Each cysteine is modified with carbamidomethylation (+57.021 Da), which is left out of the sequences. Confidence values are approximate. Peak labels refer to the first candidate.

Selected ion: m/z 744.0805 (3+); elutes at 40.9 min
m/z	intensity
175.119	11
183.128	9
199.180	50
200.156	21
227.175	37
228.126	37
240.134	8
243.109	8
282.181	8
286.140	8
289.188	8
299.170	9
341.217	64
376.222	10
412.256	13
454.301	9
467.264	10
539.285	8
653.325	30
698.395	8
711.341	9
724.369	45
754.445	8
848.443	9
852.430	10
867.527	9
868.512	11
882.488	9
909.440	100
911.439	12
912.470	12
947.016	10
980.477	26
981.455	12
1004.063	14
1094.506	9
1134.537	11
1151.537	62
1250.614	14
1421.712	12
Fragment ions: a2 at 199.180, b2 at 227.175, int. GNA at 243.109, y3 at 289.188, int. NIA at 299.170, b3 at 341.217, y4 at 376.222, int. INIA at 412.256, b4 at 454.301, y5 at 539.285, y6 at 653.325, y7 at 724.369, y8 at 852.430, b9 at 867.527, y9 at 909.440, y10 at 980.477, y11 at 1094.506, y12-NH3 at 1134.537, y12 at 1151.537, y13 at 1250.614
Candidate sequences:
1. IINIASVVGLVGNAGQANYSAAK, probability 0.99
Modified residues: none
Chemical formula: C98H164N28O31
Monoisotopic mass: 2229.2117 Da
Precursor mass error: +3.6 ppm
Explained intensity: 69%
Bonds covered: 15 of 22
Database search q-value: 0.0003
Order not shown by the fragments: A5-G9, A21-K23

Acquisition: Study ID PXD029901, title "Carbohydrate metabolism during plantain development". Taxon: Musa AAB Group. Experimental condition: material: fruit pulp; extract: phenol extraction, ammonium acetate precipitation, tryptic digest. Digest: trypsin. Instrument: Q Exactive.